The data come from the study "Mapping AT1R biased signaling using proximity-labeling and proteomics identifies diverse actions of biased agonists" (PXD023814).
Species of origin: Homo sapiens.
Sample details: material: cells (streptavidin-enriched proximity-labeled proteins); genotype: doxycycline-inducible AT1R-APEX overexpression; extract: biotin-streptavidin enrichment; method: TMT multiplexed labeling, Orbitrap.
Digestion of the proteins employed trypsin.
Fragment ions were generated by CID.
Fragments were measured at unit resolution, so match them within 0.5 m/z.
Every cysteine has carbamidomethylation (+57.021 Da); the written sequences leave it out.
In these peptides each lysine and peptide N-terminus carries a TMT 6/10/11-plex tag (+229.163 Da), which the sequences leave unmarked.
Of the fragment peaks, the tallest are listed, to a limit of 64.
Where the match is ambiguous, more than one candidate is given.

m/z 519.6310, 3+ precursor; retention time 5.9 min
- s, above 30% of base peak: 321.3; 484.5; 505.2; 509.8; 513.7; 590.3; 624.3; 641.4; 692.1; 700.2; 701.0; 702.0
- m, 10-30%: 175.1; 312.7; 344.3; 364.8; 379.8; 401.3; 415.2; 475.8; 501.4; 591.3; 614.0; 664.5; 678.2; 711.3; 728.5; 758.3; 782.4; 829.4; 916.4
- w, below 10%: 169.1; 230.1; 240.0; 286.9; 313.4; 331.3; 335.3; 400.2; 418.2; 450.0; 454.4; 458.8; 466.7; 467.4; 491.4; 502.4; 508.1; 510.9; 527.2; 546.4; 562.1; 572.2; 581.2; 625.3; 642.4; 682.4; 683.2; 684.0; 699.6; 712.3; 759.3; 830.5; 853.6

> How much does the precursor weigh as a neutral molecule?
1555.871 Da [(m/z − 1.00728) × 3].

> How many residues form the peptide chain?
Length: 13 residues.

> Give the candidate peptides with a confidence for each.
1. TSTAPAASPNVRR, probability 0.90

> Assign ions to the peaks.
175.1 -> y1, 321.3 -> y5^2+, 344.3 -> b5^2+, 364.8 -> y6^2+, 379.8 -> b6^2+, 400.2 -> y7^2+ or b2-H2O, 415.2 -> b7^2+, 418.2 -> b2, 458.8 -> b8^2+, 484.5 -> y9^2+, 513.7 -> precursor-H2O^3+, 527.2 -> y4-NH3, 572.2 -> b4-H2O, 590.3 -> b4, 591.3 -> b4 iso1, 614.0 -> y12^2+ or b11^2+, 624.3 -> y5-NH3, 625.3 -> y5-NH3 iso1, 641.4 -> y5, 642.4 -> y5 iso1, 692.1 -> b12^2+, 711.3 -> y6-NH3, 712.3 -> y6-NH3 iso1, 758.3 -> b6, 759.3 -> b6 iso1, 782.4 -> y7-NH3, 829.4 -> b7, 830.5 -> b7 iso1, 916.4 -> b8

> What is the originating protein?
Pyruvate carboxylase, mitochondrial (PC, P11498), residues 19 to 31.